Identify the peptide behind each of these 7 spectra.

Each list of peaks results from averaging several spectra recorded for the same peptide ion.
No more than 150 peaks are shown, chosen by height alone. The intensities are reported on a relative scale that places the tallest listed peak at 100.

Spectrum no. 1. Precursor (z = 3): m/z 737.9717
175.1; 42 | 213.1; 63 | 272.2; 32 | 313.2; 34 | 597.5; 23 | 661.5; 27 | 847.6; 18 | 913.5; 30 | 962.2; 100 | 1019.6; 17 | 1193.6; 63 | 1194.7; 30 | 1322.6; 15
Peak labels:
- y1, 175.1
- y10, 1193.6
- y10^2, 597.5
- y12^2, 661.5
- y16^2, 913.5
- b12, 1322.6
- y15-18^2, 847.6
- b2-18 or y2-18, 272.2
- y17^2 or b17^2, 962.2
- y10+i, 1194.7
Best candidate: EC(cam)PNTEC(cam)GAGVFMANHFDR [highly likely, 90%]
Monoisotopic mass: 2210.8932 Da | Intensity explained: 77% | From protein: Ubiquitin-ribosomal protein eS31 fusion protein (UBF9, P27923) | Residues: 121-139 | Order not fixed by the main ion series: E1-P3, N4-C7, G8-A9, G10-F12, M13-D18

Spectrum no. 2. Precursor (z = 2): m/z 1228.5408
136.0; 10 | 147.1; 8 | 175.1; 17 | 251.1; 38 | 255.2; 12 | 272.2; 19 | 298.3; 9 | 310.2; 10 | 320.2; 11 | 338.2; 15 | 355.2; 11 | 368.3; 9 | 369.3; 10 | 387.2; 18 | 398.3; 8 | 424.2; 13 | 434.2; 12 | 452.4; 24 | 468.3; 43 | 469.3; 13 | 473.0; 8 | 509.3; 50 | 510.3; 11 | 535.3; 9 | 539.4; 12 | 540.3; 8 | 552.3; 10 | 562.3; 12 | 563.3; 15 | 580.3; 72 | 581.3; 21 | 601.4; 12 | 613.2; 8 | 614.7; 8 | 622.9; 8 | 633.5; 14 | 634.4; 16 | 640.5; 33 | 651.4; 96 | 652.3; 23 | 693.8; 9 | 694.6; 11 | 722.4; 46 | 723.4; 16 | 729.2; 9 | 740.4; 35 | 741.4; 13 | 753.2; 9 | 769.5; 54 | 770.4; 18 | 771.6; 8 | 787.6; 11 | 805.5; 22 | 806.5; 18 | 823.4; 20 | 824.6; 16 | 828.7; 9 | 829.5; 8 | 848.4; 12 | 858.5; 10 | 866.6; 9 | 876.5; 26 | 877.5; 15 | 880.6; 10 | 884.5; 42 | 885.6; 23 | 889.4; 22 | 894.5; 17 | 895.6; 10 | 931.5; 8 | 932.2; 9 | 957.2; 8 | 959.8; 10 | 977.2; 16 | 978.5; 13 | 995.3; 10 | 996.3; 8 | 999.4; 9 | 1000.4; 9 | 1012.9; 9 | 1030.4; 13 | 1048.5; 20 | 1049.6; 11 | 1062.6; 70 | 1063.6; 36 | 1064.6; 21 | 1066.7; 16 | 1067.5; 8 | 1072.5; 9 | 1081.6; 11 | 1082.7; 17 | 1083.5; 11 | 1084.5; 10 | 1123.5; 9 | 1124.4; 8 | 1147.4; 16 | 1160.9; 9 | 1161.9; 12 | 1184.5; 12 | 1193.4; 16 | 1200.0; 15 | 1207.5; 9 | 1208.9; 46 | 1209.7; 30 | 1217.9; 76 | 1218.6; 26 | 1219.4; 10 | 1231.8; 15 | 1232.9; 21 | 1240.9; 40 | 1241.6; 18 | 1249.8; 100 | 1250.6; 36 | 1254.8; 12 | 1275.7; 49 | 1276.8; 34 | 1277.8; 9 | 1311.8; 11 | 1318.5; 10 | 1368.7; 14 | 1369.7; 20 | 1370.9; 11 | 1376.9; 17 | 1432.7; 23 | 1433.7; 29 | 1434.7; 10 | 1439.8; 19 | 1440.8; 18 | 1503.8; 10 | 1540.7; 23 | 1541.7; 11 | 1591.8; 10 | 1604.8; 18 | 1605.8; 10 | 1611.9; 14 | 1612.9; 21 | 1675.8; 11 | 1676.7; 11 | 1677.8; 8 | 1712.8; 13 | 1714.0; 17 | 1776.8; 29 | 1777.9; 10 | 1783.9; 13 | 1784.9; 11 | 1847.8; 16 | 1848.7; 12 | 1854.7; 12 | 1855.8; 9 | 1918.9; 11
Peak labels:
- y1, 175.1
- y2, 272.2
- y4, 468.3
- y5, 539.4
- y6, 640.5
- y7, 769.5
- y8, 884.5
- y9, 999.4
- y12, 1318.5
- y14, 1432.7
- y15, 1503.8
- y16, 1604.8
- y17, 1675.8
- y18, 1776.8
- y19, 1847.8
- y20, 1918.9
- b13, 1081.6
- y2-17, 255.2
- y4+i, 469.3
- y7+i, 770.4
- y8+i, 885.6
- y16+i, 1605.8
- y17+i, 1676.7
- y18+i, 1777.9
- y19+i, 1848.7
Best candidate: AHSNGAAATATAGGGDM(ox)DDETAPVPR [almost certain, 99%]
Monoisotopic mass: 2455.0670 Da | Intensity explained: 17% | Order not fixed by the main ion series: A1-A6, G15-M17, P23-V24

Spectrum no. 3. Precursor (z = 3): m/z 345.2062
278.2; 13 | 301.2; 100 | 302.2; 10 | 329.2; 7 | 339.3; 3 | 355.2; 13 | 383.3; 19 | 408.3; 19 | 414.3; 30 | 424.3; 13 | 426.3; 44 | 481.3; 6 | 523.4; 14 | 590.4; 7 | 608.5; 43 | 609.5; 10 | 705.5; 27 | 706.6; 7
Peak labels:
- y3, 301.2
- y4, 414.3
- y6, 608.5
- y7, 705.5
- b3, 329.2
- b4, 426.3
- b5, 523.4
- y6-18, 590.4
- b4-18, 408.3
- precursor-18^3, 339.3
- y6+i, 609.5
- y7+i, 706.6
Best candidate: AEKPPPIGPK [almost certain, 99%]
Monoisotopic mass: 1032.5968 Da | Intensity explained: 81% | Order not fixed by the main ion series: A1-K3, G8-K10

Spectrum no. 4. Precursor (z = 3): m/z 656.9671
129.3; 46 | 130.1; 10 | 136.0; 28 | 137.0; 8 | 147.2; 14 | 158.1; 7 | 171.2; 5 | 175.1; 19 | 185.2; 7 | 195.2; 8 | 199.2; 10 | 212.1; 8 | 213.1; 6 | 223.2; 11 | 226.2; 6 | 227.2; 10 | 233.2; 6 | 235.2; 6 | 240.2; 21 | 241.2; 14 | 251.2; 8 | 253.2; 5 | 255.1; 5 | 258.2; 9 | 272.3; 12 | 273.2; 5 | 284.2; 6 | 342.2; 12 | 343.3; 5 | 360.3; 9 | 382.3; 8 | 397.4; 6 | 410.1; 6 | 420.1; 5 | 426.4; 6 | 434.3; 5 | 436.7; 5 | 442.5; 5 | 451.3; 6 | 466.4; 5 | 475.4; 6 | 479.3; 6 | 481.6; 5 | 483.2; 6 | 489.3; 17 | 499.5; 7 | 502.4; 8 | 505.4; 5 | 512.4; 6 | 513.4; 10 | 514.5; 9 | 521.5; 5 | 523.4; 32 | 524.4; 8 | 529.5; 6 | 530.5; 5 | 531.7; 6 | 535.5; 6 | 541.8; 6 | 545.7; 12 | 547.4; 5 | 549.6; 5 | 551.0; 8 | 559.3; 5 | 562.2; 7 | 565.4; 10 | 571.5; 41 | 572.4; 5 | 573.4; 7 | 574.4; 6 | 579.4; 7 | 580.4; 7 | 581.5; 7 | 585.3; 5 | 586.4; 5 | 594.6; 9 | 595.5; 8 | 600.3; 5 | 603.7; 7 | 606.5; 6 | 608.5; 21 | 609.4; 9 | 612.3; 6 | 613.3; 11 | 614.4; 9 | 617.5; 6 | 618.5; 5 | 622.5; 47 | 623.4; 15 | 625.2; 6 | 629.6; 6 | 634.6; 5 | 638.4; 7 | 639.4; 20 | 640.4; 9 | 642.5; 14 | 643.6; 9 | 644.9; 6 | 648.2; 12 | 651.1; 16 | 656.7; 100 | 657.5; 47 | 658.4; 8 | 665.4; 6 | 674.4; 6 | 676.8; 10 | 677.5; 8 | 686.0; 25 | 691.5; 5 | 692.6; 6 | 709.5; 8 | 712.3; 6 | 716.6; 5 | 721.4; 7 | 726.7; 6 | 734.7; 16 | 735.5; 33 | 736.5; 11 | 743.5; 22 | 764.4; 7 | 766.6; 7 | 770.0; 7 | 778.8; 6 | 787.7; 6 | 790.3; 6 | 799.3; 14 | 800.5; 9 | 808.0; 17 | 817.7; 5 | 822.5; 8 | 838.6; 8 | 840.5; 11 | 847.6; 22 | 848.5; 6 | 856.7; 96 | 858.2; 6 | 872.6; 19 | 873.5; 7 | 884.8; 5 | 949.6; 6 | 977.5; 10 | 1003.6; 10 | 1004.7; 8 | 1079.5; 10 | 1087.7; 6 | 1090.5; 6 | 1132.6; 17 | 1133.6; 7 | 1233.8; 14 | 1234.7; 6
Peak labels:
- y1, 175.1
- y3, 360.3
- y4, 523.4
- y5, 622.5
- y6, 735.5
- y7, 872.6
- y8, 1003.6
- y8^2, 502.4
- y9, 1132.6
- y10, 1233.8
- y10^2, 617.5
- y11^2, 686.0
- y12^2, 743.5
- y13^2, 808.0
- y14^2, 856.7
- y14^3, 571.5
- b2, 258.2
- b11^2, 674.4
- y2-17, 272.3
- y14-18^2, 847.6
- b2-18, 240.2
- b9-18, 1079.5
- precursor-18^3, 651.1
- y4+i, 524.4
- y5+i, 623.4
- y6+i, 736.5
- y7+i, 873.5
- y8+i, 1004.7
- y9+i, 1133.6
Best candidate: EQPEDHTEMHLVYANR [almost certain, 99%]
Monoisotopic mass: 1967.8796 Da | Intensity explained: 34% | Order not fixed by the main ion series: E1-Q2, A14-N15

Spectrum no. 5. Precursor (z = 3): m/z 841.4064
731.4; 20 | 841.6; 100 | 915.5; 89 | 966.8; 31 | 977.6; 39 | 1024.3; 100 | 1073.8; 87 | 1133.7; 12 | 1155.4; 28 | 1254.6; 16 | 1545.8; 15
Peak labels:
- y7, 731.4
- y9, 915.5
- y12, 1254.6
- y15, 1545.8
- y18^2, 966.8
- y19^2, 1024.3
- y20^2, 1073.8
- y21^2, 1155.4
- b9, 977.6
Best candidate: AAAYVDETRPPPPLEPSGGPDEEK [highly likely, 90%]
Monoisotopic mass: 2521.1973 Da | Intensity explained: 79% | Order not fixed by the main ion series: E7-R9, P13-E15, P16-S17, G18-K24

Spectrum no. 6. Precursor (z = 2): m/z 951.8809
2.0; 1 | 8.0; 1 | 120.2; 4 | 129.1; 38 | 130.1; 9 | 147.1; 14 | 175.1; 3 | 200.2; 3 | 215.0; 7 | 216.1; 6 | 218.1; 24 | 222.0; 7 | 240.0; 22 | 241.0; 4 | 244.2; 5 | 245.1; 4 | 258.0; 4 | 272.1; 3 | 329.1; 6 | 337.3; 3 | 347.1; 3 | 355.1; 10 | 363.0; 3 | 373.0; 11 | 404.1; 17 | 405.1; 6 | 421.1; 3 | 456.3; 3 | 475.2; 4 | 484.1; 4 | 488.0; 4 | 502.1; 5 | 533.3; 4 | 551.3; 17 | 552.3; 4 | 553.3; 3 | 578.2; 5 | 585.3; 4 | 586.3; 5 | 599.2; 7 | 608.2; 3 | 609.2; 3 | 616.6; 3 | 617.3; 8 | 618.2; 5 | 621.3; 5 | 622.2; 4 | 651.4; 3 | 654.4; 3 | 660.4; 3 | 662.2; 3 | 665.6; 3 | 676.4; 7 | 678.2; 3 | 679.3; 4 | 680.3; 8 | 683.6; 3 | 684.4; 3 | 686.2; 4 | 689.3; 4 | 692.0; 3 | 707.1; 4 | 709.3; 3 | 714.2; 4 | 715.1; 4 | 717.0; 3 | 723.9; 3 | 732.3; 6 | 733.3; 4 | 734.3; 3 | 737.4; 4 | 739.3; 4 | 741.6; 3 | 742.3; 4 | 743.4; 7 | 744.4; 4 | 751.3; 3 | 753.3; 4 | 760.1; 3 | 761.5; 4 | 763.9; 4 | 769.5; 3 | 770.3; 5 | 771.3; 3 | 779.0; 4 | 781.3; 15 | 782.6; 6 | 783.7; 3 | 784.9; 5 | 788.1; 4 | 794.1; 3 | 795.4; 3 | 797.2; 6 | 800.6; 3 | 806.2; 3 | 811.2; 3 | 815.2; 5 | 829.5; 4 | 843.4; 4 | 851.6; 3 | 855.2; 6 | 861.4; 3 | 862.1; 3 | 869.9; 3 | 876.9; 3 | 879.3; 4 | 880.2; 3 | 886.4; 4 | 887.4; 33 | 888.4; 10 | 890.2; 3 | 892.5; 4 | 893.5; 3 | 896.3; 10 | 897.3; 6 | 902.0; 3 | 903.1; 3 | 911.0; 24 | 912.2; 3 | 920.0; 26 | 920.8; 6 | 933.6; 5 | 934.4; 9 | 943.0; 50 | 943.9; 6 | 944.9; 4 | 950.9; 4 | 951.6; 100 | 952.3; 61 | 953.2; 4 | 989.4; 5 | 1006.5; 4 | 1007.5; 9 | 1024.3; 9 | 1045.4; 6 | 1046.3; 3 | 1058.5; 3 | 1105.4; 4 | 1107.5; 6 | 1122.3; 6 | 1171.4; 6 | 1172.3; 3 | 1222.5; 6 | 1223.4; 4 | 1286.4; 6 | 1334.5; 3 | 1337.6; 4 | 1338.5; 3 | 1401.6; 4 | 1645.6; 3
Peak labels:
- y1, 147.1
- y2, 218.1
- y3, 347.1
- y4, 404.1
- y5, 551.3
- y6, 680.3
- y7, 781.3
- y8, 896.3
- y9, 1024.3
- y10, 1171.4
- y10^2, 586.3
- y11, 1286.4
- y12, 1401.6
- y14, 1645.6
- y15^2, 887.4
- b2, 258.0
- b3, 373.0
- b4, 502.1
- b5, 617.3
- b6, 732.3
- b9, 1122.3
- b10, 1223.4
- b14^2, 843.4
- y1-18, 129.1
- y3-18, 329.1
- y5-18, 533.3
- y6-18, 662.2
- b2-18, 240.0
- b3-18, 355.1
- b4-18, 484.1
- b5-18, 599.2
- b6-18, 714.2
- b7-18, 861.4
- b7-17, 862.1
- b9-17, 1105.4
- b11-18, 1334.5
- precursor-18^2, 943.0
- F immonium, 120.2
- y4+i, 405.1
- y5+i, 552.3
- y8+i, 897.3
- y10+i, 1172.3
Best candidate: EKDEDDM(ox)QDTEFGEAK [almost certain, 99%]
Monoisotopic mass: 1901.7473 Da | Intensity explained: 39% | Order not fixed by the main ion series: none

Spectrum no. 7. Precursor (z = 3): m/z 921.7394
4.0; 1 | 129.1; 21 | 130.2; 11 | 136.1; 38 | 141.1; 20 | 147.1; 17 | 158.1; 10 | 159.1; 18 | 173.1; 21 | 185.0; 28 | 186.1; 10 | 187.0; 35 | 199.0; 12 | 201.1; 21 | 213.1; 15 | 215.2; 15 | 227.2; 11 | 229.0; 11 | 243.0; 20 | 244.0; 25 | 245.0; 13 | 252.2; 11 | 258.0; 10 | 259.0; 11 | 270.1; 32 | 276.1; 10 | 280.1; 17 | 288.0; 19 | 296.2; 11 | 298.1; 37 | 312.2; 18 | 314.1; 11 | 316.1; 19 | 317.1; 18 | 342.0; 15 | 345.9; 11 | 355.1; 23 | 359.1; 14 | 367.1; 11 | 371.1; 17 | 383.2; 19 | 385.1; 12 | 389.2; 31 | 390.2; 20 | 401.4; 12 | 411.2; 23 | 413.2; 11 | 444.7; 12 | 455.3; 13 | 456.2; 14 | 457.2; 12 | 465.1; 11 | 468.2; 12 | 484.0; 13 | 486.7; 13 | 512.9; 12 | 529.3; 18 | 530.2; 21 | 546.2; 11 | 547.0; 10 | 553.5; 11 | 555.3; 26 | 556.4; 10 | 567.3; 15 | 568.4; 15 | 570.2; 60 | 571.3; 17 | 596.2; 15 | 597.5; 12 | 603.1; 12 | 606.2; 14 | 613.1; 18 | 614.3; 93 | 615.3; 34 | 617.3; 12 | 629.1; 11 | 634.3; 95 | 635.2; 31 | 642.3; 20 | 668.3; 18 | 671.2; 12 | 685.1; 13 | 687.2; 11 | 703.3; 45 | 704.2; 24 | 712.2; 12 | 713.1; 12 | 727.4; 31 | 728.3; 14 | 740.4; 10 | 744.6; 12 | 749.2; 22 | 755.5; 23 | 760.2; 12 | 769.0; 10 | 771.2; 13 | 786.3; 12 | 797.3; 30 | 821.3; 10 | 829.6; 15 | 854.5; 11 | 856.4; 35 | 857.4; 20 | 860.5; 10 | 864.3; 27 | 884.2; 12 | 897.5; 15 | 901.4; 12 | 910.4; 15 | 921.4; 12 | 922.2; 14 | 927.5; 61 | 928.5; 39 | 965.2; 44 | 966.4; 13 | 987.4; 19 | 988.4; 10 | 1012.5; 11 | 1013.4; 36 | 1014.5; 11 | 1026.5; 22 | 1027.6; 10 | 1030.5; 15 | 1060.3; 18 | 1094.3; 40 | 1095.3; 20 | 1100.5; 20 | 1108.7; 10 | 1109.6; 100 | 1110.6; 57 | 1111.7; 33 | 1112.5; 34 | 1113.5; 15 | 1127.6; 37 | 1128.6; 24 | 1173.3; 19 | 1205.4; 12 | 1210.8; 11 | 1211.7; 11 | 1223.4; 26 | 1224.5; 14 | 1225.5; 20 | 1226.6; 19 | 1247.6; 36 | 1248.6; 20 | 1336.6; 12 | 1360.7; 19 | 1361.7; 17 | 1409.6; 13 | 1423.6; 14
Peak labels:
- y1, 147.1
- y2, 276.1
- y3, 390.2
- y5, 634.3
- y6, 749.2
- y7, 864.3
- y8, 965.2
- y9, 1094.3
- y10, 1223.4
- y12, 1409.6
- b2, 187.0
- b3, 316.1
- b10, 1013.4
- b11, 1112.5
- b12, 1225.5
- y10-18, 1205.4
- b3-18, 298.1
- b14-18, 1423.6
- a4, 385.1
- a5, 456.2
- a9, 856.4
- y5+i, 635.2
- y8+i, 966.4
- b10+i, 1014.5
- y9+i, 1095.3
- b11+i, 1113.5
- b12+i, 1226.6
Best candidate: ADEPATDALEVLESVEETDDPM(ox)NEK [almost certain, 99%]
Monoisotopic mass: 2762.1964 Da | Intensity explained: 23% | Order not fixed by the main ion series: A1-D2, P4-E10, S14-V15, P21-M22

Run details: The sample is from Zea mays. Precursor fragmentation: HCD. Fragment tolerance: 0.5 m/z.